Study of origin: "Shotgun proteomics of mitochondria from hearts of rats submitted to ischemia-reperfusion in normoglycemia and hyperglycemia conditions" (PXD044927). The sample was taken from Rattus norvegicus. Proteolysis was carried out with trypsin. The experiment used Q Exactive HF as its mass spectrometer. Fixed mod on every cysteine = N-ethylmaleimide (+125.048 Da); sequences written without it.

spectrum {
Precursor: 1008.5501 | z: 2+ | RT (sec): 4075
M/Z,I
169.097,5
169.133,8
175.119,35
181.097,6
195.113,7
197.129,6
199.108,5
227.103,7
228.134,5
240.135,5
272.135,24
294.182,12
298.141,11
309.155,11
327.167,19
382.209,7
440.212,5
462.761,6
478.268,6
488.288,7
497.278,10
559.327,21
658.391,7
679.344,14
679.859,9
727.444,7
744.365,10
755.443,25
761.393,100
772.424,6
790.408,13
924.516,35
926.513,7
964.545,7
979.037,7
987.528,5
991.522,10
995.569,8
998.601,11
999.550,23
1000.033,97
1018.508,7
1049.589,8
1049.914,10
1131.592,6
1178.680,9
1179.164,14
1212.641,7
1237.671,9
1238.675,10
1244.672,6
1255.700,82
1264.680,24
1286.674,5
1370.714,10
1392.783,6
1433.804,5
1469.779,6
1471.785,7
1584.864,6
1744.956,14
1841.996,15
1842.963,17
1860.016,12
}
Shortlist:
- RDFKVDQEIINIIQER [0.99]
Modifications: none | Molecular formula: C88H146N26O28 | Theoretical neutral mass: 2015.0800 Da | Matched intensity: 58% | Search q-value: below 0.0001 | Protein match: NADH dehydrogenase [ubiquinone] 1 beta subcomplex subunit 10 (Ndufb10, A6HCX0) | Observed mass: 2015.086 Da | Stretches of unproven order: F3-K4, Q7-E8, Q14-E15
Labelled peaks:
175.12: y1
228.13: internal IN
272.14: b2
658.39: y5
679.86: b11^2
744.37: b6-NH3
761.39: b6
772.42: y6
998.60: y8
999.55: parent-H2O^2
1000.03: parent-NH3^2
1018.51: b8
1131.59: b9
1237.67: y10-H2O
1238.68: y10-NH3
1244.67: b10
1255.70: y10
1370.71: y11
1469.78: y12
1471.79: b12
1584.86: b13
1744.96: y14
1842.00: b15
1842.96: y15-NH3
1860.02: y15